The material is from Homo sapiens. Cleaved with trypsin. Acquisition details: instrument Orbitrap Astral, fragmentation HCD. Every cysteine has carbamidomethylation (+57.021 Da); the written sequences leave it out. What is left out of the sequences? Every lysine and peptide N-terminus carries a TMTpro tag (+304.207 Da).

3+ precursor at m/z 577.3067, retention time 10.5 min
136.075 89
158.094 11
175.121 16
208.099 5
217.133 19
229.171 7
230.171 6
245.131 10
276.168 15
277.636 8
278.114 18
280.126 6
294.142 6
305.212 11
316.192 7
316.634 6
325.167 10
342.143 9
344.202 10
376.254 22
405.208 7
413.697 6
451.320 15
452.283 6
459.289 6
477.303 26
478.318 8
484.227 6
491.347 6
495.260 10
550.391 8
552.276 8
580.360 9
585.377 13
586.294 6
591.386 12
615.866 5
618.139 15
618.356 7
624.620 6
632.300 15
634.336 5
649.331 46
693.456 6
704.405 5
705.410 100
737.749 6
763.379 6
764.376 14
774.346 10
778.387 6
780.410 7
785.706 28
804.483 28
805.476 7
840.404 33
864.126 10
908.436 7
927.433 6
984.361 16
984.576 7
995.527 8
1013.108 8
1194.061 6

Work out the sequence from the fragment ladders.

Precursor m/z 577.3067 at 3+ works out to 1728.898 Da neutral mass.

y series, read from the C-terminus, starting from water plus a proton (19.018):
y1 175.121: +156.103 = R
y2 276.168: +101.047 = T
y3 405.208: +129.040 = E
y4 552.276: +147.068 = F
y5 649.331: +97.055 = P
y6 763.379: +114.048 = N
Last y ion to whole peptide (MH+): 966.53 = residues not identified by this step

We read the b series from the N-terminus, starting from a proton (1.007):
b1 376.254: +375.247 = A with the terminal +304.21
b2 477.303: +101.049 = T
b4 705.410: +228.107 = perhaps D + L/I, or E + V, or M + P (order unknown)
b5 804.483: +99.073 = V

Given the precursor mass, the b ion at 804.483 and the y ion at 763.379 break bonds that are 163.05 apart: Y

Combined: AT[228.107]VYNPFETR. These steps give only the mass of each gap.

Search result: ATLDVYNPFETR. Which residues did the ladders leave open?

The gap of 228.107 is LD, calculated 228.111.
Its calculated mass is 1728.901 Da, and the precursor gives 1728.898.

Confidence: confident
Interpreted peaks:
136.08: imm(Y)
158.09: y1-NH3
175.12: y1
217.13: PF-CO internal
245.13: PF internal
276.17: y2
278.11: YN internal
325.17: y5(2+)
376.25: b1
405.21: y3
459.29: b2-H2O
477.30: b2
552.28: y4
632.30: y5-NH3
649.33: y5
705.41: b4
763.38: y6
804.48: b5
908.44: y7-H2O